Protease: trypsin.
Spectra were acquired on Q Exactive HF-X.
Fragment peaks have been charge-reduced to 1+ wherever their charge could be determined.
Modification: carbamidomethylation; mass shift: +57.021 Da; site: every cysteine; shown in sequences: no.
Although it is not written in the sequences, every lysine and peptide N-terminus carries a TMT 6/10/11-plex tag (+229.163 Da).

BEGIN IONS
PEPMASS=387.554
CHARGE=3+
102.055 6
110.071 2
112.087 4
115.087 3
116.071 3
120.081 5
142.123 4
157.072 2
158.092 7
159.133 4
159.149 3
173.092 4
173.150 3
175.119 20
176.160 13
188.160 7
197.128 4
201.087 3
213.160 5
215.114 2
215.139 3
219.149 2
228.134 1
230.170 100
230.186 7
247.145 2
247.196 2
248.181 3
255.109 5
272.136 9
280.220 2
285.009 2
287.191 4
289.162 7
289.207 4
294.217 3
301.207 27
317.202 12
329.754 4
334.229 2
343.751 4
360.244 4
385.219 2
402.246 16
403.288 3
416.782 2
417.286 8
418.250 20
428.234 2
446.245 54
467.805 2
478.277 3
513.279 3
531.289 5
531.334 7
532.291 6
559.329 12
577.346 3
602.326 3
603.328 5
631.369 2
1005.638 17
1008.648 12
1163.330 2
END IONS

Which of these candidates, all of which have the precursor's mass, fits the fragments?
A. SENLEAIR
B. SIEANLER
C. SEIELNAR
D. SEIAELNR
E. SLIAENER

The answer is D. Counting the matched b and y ions gives 3 for A, 5 for B, 5 for C, 8 for D and 2 for E.

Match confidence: 99%
Labelled peaks:
| m/z | ion |
|---|---|
| 102.055 | imm(E) |
| 112.087 | imm(R-NH3) |
| 158.092 | y1-NH3 |
| 175.119 | y1 |
| 230.170 | whole tag |
| 272.136 | y2-NH3 |
| 289.162 | y2 |
| 289.207 | a1 |
| 317.202 | b1 |
| 385.219 | y3-NH3 |
| 402.246 | y3 |
| 418.250 | a2 |
| 428.234 | b2-H2O |
| 446.245 | b2 |
| 513.279 | y4-H2O |
| 531.289 | y4 |
| 531.334 | a3 |
| 559.329 | b3 |
| 602.326 | y5 |